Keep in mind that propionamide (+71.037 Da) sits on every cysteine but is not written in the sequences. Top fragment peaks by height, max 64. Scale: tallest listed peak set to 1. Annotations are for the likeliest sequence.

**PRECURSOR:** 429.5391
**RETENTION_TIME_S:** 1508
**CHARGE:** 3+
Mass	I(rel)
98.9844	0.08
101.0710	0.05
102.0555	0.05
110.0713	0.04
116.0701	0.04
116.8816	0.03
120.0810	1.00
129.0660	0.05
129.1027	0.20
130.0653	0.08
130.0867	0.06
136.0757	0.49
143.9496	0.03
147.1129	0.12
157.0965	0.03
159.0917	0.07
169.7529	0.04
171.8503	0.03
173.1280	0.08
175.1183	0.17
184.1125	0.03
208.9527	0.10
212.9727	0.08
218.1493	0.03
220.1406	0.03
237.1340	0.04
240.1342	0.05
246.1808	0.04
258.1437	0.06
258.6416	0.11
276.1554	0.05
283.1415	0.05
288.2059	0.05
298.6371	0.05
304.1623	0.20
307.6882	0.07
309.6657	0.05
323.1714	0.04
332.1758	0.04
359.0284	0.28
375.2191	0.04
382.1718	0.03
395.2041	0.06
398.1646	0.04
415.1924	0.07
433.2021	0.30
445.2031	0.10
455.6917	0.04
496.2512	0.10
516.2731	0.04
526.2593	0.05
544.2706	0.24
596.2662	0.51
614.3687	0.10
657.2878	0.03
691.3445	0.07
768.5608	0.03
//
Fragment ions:
m/z 175.1183: y1 +R
m/z 304.1623: y2 +E
m/z 433.2021: y3 +E
m/z 596.2662: y4 +Y
m/z 298.6371: y4(2+)
m/z 445.2031: b5
m/z 544.2706: b6 +V
m/z 691.3445: b7 +F
m/z 415.1924: y3-H2O
m/z 526.2593: b6-H2O
m/z 516.2731: a6
m/z 102.0555: imm E
m/z 120.0810: imm F
m/z 136.0757: imm Y
Sequences that fit:
1. GSKGDVFYEER	high, 99%
Modifications: none
Molecular formula: C56H83N15O20
Theoretical neutral mass: 1285.5939 Da
Error: +1.2 ppm
Bonds covered: 6 of 10
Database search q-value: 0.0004
Neutral mass: 1285.595 Da
Residues the ladder does not order: G1-D5

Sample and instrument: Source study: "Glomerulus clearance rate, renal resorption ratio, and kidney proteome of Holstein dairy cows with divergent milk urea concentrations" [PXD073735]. The sample was sourced from Bos taurus. The study asks why Holstein dairy cows with high milk urea concentrations have lower renal clearance of urea, uric acid and creatinine. It compares renal clearance and the kidney cortex and medulla proteome of 9 high-milk-urea cows with 9 low-milk-urea cows kept on the same diet. The sample: strain: German Holstein; material: kidney cortex and medulla; medium: total mixed ration, 15% crude protein. The enzyme used for digestion was trypsin. MS/MS acquired on Q Exactive HF.